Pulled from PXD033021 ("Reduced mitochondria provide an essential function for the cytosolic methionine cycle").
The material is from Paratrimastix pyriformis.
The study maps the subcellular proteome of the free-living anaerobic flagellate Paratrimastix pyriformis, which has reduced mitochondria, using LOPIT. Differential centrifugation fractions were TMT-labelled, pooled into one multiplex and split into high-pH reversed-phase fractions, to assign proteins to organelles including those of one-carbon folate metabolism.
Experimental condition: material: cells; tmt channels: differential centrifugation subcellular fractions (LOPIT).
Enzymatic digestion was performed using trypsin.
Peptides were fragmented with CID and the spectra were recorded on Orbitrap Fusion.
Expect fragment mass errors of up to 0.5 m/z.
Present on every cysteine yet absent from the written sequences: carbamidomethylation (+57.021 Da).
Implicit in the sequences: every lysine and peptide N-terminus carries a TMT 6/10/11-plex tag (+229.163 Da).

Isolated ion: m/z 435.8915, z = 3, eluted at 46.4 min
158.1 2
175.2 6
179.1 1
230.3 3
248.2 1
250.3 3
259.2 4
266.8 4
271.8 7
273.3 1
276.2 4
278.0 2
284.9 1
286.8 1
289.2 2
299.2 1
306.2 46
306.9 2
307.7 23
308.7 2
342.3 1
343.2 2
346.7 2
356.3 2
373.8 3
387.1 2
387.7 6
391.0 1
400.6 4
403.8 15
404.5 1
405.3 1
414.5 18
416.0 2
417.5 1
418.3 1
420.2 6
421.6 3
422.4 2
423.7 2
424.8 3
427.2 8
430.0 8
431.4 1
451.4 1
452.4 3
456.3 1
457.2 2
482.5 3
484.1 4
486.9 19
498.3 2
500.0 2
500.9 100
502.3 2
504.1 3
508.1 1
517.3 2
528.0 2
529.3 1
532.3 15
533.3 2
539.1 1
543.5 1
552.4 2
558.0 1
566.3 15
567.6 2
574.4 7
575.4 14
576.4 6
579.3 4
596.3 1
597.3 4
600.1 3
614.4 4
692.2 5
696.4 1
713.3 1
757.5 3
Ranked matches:
* LRDCPEMR, 99%
PTMs: only the fixed ones; Molecular formula: C50[13C]4H93N16[15N]O16S2; Monoisotopic mass: 1304.6532 Da; Error: -0.4 ppm; Explained intensity: 52%; Backbone bonds with an ion: 5 of 7; Observed mass: 1304.653 Da
Interpreted peaks: y1 (175.2) | y2 (306.2) | y4 (532.3) | y4 2+ (266.8) | y5 (692.2) | b1 (343.2) | b3 (614.4) | b3 2+ (307.7) | b4 2+ (387.7) | b6 2+ (500.9) | b7 2+ (566.3) | y1-NH3 (158.1) | b3-NH3 (597.3) | y4 iso1 (533.3)